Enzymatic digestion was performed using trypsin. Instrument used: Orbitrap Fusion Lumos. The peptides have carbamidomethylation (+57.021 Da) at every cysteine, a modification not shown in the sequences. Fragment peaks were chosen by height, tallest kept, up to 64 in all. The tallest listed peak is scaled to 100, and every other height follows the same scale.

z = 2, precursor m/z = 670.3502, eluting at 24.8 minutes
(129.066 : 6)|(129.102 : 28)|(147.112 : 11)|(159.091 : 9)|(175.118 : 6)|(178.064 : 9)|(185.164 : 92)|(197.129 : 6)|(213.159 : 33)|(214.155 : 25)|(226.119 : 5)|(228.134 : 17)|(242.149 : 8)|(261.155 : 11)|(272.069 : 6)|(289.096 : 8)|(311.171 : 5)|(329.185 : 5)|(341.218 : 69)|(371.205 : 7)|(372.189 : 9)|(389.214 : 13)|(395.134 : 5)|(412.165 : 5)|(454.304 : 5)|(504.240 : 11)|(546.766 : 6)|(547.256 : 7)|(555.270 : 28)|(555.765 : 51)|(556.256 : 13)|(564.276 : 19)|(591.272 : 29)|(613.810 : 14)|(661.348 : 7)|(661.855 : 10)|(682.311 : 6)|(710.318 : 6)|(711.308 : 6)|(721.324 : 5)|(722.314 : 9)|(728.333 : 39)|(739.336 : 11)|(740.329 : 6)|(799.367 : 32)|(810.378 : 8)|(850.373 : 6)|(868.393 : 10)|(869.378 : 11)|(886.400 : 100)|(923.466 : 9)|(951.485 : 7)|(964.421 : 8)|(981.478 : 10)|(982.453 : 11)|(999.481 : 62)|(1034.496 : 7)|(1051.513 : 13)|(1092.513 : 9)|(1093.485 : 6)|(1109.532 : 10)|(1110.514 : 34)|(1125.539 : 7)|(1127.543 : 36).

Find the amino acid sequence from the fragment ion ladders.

The 2+ precursor ion, m/z 670.3502, has neutral mass 1338.686 Da.

y series, C-terminal end first, starting from the mass of water plus a proton (19.018):
y1 147.112: +128.094 = K
y2 261.155: +114.043 = N
y3 389.214: +128.059 = Q
y4 504.240: +115.026 = D
y5 591.272: +87.032 = S
y6 728.333: +137.061 = H
y7 799.367: +71.034 = A
y8 886.400: +87.033 = S
y9 999.481: +113.081 = L/I
y10 1127.543: +128.062 = Q
Beyond the last y ion, up to the whole peptide (MH+): 212.15 = perhaps L/I + V (order unknown)

b ions: N-terminus first, starting mass one proton (1.007):
b2 213.159: +212.152 = perhaps L/I + V (order unknown)
b3 341.218: +128.059 = Q
b4 454.304: +113.086 = L/I
b(n) 951.485: +497.181 = a gap, not read here
Step from the last b ion to MH+ less water: 370.20 = a gap, not read here

These singly charged ions give only part of the sequence: (212.152 Da)QLSAHSDQNK. L is written for L/I.

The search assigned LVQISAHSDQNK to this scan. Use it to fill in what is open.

LV accounts for the 212.152 gap (calc. 212.152).
Its calculated mass is 1338.689 Da, and the precursor gives 1338.686.

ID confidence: almost certain
Peak annotations:
y1-18: 129.102
y1: 147.112
a2: 185.164
b2: 213.159
internal-QI-28: 214.155
internal-VQ: 228.134
internal-QI: 242.149
y2: 261.155
b3: 341.218
y3-18: 371.205
y3-17: 372.189
y3: 389.214
b4: 454.304
y4: 504.240
y10-18^2: 555.270
y10-17^2: 555.765
y10^2: 564.276
y5: 591.272
y11^2: 613.810
precursor-18^2: 661.348
precursor-18^2+i: 661.855
y6-18: 710.318
y6-17: 711.308
y6: 728.333
y7: 799.367
y8-18: 868.393
y8-17: 869.378
y8: 886.400
b9: 951.485
y9-18: 981.478
y9-17: 982.453
y9: 999.481
y10-18: 1109.532
y10-17: 1110.514
y10: 1127.543